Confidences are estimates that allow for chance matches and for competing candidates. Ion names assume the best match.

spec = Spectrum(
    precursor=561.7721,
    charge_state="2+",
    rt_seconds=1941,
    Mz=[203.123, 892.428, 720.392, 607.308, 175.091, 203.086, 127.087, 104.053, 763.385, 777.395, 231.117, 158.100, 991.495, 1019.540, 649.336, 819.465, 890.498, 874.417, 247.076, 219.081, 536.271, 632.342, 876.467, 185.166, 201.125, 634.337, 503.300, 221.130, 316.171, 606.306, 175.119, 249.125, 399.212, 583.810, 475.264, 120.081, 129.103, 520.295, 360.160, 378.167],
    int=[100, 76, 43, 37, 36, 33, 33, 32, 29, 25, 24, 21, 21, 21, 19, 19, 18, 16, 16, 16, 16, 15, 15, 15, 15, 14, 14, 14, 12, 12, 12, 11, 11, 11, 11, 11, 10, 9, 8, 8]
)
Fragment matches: 503.300 y4; 632.342 y5; 763.385 y6; 892.428 y7; 991.495 y8; 231.117 b2; 360.160 b3; 129.103 y1-H2O; 874.417 y7-H2O; 203.123 a2; 104.053 immonium M
Possible peptides:
#1 MVEMEGWLK [near certain, 99%]
Mods: none; Theoretical neutral mass: 1121.5249 Da; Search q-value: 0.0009; Source protein: Amino acid ABC transporter, periplasmic amino acid-binding protein (DVU_0675, Q72EA3); Organism: Nitratidesulfovibrio vulgaris; Measured neutral mass: 1121.530 Da

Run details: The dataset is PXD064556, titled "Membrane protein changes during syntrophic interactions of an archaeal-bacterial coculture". Species listed for the study: Nitratidesulfovibrio vulgaris str. Hildenborough and Methanococcus maripaludis S2. Recorded for this sample: material: whole cells; medium: CCMA medium, anaerobic, 37 °C; time: stationary phase. The proteins underwent trypsin digestion. Acquisition details: instrument Orbitrap Exploris 480, fragmentation HCD.